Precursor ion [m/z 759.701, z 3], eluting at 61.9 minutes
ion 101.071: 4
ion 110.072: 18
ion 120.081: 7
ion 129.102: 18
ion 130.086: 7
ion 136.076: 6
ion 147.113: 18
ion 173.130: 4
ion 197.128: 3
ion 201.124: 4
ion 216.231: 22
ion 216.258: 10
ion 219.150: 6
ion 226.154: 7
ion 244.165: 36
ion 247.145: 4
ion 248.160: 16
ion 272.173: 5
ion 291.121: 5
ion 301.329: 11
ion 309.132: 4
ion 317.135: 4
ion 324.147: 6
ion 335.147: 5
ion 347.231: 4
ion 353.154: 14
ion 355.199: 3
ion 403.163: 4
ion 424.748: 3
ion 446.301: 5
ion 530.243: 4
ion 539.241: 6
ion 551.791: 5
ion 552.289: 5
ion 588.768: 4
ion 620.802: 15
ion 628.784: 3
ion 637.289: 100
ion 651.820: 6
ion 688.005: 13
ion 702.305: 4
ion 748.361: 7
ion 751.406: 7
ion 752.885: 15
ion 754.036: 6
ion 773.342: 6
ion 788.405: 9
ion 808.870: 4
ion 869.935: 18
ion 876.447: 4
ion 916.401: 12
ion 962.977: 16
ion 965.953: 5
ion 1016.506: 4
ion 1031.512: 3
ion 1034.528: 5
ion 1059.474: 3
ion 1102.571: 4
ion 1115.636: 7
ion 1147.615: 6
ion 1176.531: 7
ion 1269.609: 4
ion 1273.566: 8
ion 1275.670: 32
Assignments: 110.072 Imm-H, 120.081 Imm-F, 129.102 y1-H2O, 130.086 y1-NH3, 136.076 Imm-Y, 147.113 y1, 248.160 y2, 335.147 b3-H2O, 347.231 y3, 353.154 b3, 446.301 y4, 539.241 b4, 688.005 y17 3+, 702.305 b5, 752.885 y13 2+, 754.036 parent-NH3 3+, 773.342 b6, 788.405 y14 2+, 869.935 y15 2+, 916.401 b15 2+, 962.977 y16 2+, 965.953 b16 2+, 1031.512 y17 2+
Proposed peptide: NTHWYAPPERTESFDVVTK 0.99
Modified residues: none | Chemical formula: C103H149N27O32 | Bonds covered: 9 of 18 | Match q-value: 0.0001 | Protein: Claudin domain-containing protein 1 (Cldnd1, Q9CQX5) | Protein's organism: Mus musculus | Measured neutral mass: 2276.081 Da | Order not shown by the fragments: N1-T2, P7-D15

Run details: Taxon: Mus musculus. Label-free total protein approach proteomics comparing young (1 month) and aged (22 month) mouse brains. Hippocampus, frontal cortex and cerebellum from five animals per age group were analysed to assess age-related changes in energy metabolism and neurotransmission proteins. The sample: strain: C57BL/10J; extract: SDS lysate, MED FASP LysC and trypsin digest. Cleaved with trypsin. How were the spectra acquired? On Q Exactive HF, using HCD.